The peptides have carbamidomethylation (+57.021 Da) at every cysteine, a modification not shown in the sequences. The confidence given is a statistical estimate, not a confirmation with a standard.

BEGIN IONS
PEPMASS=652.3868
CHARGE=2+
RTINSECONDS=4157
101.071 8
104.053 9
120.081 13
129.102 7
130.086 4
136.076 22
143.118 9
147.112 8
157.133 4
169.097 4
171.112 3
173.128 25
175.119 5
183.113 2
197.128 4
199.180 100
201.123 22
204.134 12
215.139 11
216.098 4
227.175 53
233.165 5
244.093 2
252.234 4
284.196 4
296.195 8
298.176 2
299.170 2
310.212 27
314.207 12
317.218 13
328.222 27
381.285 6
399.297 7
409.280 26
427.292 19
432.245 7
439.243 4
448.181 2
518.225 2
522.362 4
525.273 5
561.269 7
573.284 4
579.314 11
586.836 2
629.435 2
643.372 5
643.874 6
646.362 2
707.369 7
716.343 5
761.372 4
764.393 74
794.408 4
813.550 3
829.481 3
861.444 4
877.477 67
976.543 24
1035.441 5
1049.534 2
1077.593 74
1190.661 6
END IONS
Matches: {"IITVLGQFDLGK": "99%"}
Chemical formula: C61H102N14O17; Intensity explained: 84%; From protein: Polyribonucleotide nucleotidyltransferase (pnp, P72659); Organism: Synechocystis sp.; Neutral mass: 1302.759 Da; Order not shown by the fragments: none
Interpreted peaks:
  147.112 y1 +K
  204.134 y2 +G
  317.218 y3 +L
  432.245 y4 +D
  579.314 y5 +F
  707.369 y6 +Q
  764.393 y7 +G
  877.477 y8 +L
  439.243 y8²⁺
  976.543 y9 +V
  1077.593 y10 +T
  227.175 b2 +II
  328.222 b3 +T
  427.292 b4 +V
  129.102 y1-H2O
  130.086 y1-NH3
  586.836 y11-H2O²⁺
  310.212 b3-H2O
  409.280 b4-H2O
  522.362 b5-H2O
  199.180 a2
  399.297 a4
  643.874 precursor-NH3²⁺
  143.118 int LG-CO
  171.112 int LG
  173.128 int TV-CO
  183.113 int TV-H2O
  197.128 int IT-H2O
  201.123 int TV
  215.139 int IT
  296.195 int ITV-H2O
  299.170 int LGQ
  314.207 int ITV
  448.181 int GQFD
  101.071 imm Q
  120.081 imm F

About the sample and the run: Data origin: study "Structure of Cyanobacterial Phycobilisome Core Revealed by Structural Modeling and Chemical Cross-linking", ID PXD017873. Sample source (organism): Synechocystis sp. PCC 6803 substr. GT-S. Experimental condition: treatment: BS3 chemical cross-linking. Proteins were proteolysed with trypsin. Note that the instrument was Q Exactive HF.